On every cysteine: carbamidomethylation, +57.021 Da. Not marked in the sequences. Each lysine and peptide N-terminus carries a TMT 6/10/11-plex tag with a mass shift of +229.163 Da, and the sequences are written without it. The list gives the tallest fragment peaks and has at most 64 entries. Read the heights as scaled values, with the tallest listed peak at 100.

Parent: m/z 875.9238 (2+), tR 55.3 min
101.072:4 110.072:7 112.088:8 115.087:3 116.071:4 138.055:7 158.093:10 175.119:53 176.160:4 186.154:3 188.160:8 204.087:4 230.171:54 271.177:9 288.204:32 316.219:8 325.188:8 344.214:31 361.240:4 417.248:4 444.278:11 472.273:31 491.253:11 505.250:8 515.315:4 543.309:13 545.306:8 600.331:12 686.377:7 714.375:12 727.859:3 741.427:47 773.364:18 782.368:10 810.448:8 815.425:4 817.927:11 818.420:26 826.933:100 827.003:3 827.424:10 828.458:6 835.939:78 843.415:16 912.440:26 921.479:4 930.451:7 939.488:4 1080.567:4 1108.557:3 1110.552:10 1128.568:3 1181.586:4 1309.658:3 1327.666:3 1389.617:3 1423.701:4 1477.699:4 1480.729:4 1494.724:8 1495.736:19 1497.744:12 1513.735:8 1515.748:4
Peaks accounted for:
mz,ion
101.07,Imm-Q
112.09,Imm-R-NH3
158.09,y(1)-NH3
175.12,y(1)
230.17,whole tag
271.18,y(2)-NH3
288.20,y(2)
316.22,a(1)
325.19,int PVQ
344.21,b(1)
417.25,y(3)
444.28,a(2)
472.27,b(2)
515.32,a(3)
543.31,b(3)
545.31,y(4)
600.33,b(4)
686.38,a(5)
714.38,b(5)
741.43,y(6)
810.45,y(7)-H3PO4
815.43,a(6)
826.93,parent-H3PO4^2
843.42,b(6)
912.44,b(7)-H3PO4
939.49,y(8)-H3PO4
1108.56,b(9)-H3PO4
1110.55,y(10)-H3PO4
1181.59,y(11)-H3PO4
1309.66,y(12)-H3PO4
1389.62,y(12)-H2O
Suggested sequence: NQAGNES(ph)PVQELR
Est. probability: 99%
Elemental formula: C66[13C]4H117N21[15N]O28P
Calculated mass: 1749.8250 Da
Precursor mass error: +4.6 ppm
Explained intensity: 64%
Bonds covered: 11 of 12
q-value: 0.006
Source protein: WD repeat-containing protein 44 (Wdr44, Q6NVE8)
Taxon: Mus musculus
Cleavage: one end was not made by the enzyme
Order not shown by the fragments: P8-V9

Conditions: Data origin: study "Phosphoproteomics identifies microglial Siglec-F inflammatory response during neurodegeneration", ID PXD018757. The sample was prepared from Mus musculus. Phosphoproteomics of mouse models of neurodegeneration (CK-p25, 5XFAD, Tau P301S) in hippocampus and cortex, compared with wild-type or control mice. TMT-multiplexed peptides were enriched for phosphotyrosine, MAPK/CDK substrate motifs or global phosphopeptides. Sample conditions: method: TMT labelled, phosphopeptide enrichment, LC-MS/MS. Protease for the digest: trypsin. The experiment used HCD for fragmentation.